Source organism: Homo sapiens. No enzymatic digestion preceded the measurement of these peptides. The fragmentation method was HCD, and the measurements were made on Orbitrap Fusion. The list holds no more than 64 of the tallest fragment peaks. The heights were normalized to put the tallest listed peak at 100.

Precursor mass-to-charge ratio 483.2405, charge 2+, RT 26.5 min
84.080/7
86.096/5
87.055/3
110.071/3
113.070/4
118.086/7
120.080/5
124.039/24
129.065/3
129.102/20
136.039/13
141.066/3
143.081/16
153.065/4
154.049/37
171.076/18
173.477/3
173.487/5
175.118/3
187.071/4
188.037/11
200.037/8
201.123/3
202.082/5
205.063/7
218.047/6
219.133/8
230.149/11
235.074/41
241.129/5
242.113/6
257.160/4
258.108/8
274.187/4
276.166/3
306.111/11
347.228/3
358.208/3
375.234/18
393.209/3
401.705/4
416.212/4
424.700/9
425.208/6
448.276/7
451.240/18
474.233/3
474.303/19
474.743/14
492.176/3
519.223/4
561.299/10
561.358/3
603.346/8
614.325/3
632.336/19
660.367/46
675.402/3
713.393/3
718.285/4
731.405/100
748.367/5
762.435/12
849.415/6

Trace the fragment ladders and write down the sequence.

Given a precursor m/z of 483.2405 and a charge of 2+, the neutral mass equals 964.466 Da.

Starting from water plus a proton (19.018), the y series reads from the C-terminus:
y1 118.086: +99.068 = V
y2 274.187: +156.101 = R
y3 375.234: +101.047 = T
y4 474.303: +99.069 = V
y5 603.346: +129.043 = E
y6 660.367: +57.021 = G
y7 731.405: +71.038 = A
Final y -> MH+: 234.07 = a gap that could be C + M, or M(+15.99) + S

From a start of one proton (1.007), the b ions read from the N-terminal end:
b2 235.074: +234.067 = a gap that could be C + M, or M(+15.99) + S
b3 306.111: +71.037 = A
b? 492.176: +186.065 = a gap that could be W, or A + D, or E + G

Partial sequence: [234.067 Da]AGEVTRV.

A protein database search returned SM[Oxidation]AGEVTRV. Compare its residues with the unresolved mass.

SM[Oxidation] accounts for the 234.067 gap (calc. 234.067).
Calculated mass 964.465 Da; observed 964.466 Da.

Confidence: 99%
Interpreted peaks: 118.086 y1, 129.065 internal AG, 171.076 b2-CH4SO, 187.071 internal GE, 201.123 internal VT, 235.074 b2, 242.113 b3-CH4SO, 257.160 y2-NH3, 258.108 internal AGE, 274.187 y2, 306.111 b3, 358.208 y3-NH3, 375.234 y3, 424.700 b8 2+, 451.240 p-CH4SO 2+, 474.233 p-H2O 2+, 474.303 y4, 492.176 b5, 603.346 y5, 660.367 y6, 713.393 y7-H2O, 731.405 y7
Likely also present: GM[Oxidation]SNITKTV/2 at m/z 483.75, with 205.063 b2, 219.133 y2, 347.228 y3, 448.276 y4, 519.223 b5, 561.358 y5, 675.402 y6, 748.367 b7, 762.435 y7, 849.415 b8